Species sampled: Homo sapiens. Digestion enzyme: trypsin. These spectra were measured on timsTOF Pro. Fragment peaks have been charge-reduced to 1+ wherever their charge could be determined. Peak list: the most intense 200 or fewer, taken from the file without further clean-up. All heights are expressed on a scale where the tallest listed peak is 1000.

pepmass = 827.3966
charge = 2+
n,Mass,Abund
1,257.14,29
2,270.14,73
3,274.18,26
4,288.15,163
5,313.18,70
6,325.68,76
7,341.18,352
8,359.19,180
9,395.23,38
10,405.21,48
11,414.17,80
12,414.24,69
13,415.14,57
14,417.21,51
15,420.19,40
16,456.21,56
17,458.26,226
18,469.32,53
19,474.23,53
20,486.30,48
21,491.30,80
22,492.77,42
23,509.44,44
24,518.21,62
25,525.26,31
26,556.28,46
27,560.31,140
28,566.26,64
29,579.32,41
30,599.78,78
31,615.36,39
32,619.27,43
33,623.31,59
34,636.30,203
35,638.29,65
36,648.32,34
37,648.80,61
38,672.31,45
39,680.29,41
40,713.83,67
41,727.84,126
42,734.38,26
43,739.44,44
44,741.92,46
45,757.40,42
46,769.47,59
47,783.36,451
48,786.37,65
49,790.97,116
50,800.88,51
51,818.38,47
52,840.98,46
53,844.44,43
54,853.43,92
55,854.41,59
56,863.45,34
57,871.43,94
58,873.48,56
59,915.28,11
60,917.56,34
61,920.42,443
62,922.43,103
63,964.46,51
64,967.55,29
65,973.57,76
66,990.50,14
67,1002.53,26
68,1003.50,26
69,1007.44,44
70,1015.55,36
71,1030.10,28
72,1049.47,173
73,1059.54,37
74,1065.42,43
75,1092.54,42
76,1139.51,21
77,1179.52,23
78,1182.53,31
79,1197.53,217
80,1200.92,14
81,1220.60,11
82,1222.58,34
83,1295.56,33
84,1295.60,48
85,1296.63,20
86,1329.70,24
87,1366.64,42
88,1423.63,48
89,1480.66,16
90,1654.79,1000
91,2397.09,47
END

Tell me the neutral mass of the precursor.
It comes to 1652.779 Da, via (m/z − 1.00728) × 2.

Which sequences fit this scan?
SLSAVFEHFAMMQR (secure, 99%)

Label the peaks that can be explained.
b3 288.15
b4-H2O 341.18
b4 359.19
int. SAVF 405.21
b5 458.26
y5-NH3 619.27
y5 636.30
b7 734.38
y6 783.36
p-H2O(2+) 818.38
b8-H2O 853.43
b8 871.43
y7 920.42
y8 1049.47
y9-NH3 1179.52
b11 1220.60
y10 1295.60
y11 1366.64

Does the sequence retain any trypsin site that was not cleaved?
Zero.

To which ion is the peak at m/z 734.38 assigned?
The peak at m/z 734.38 comes from b7, that is, the first 7 residues (SLSAVFE), charge 1+.

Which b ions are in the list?
b3, b4, b5, b7, b8 and b11.